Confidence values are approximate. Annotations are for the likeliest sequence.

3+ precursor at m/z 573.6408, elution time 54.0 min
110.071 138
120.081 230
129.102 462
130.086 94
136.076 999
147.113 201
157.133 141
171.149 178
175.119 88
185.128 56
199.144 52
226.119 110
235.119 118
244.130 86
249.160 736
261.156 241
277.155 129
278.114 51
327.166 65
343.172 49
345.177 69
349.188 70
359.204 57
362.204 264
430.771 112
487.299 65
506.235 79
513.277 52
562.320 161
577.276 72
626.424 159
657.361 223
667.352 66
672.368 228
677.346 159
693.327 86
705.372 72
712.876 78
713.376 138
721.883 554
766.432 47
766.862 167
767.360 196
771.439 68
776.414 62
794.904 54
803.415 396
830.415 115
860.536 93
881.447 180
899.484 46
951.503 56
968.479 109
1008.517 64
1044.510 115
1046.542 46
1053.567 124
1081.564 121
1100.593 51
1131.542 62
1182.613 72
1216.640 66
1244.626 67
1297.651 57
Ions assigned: y1 = 147.11, y2 = 261.16, y3 = 362.20, y5 = 562.32, y6 = 677.35, y7 = 776.41, y10 = 1100.59, y12^2 = 657.36, y13^2 = 721.88, y14^2 = 803.42, b2 = 277.16, b7 = 830.42, b11 = 1244.63, y1-18 = 129.10, y1-17 = 130.09, y2-17 = 244.13, y3-17 = 345.18, y13-18^2 = 712.88, y13-17^2 = 713.38, y14-17^2 = 794.90, b9-17^2 = 513.28, a2 = 249.16, a11 = 1216.64, EGR internal = 343.17, YEGR internal = 506.24, Imm-Y = 136.08
First choice: LYEGRPNIVDSITNK (99%)
PTMs: none | Chemical formula: C75H123N21O25 | Monoisotopic mass: 1717.8999 Da | Precursor error: +0.4 ppm | Share of listed intensity explained: 59% | Cleavages seen: 12 of 14 | Source protein: Carbamoyl-phosphate synthase large subunit (carB, A0A857DFD0) | Position in protein: 989-1003 | Protein's organism: Dehalobacter restrictus | Observed mass: 1717.901 Da | Residues whose order the peaks leave open: G4-R5, P6-N7

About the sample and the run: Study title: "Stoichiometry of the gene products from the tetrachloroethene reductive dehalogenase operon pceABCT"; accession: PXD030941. The sample was obtained from Dehalobacter restrictus. Protease for the digest: trypsin. The measurements used Orbitrap Exploris 480 as the mass spectrometer and HCD for fragmentation.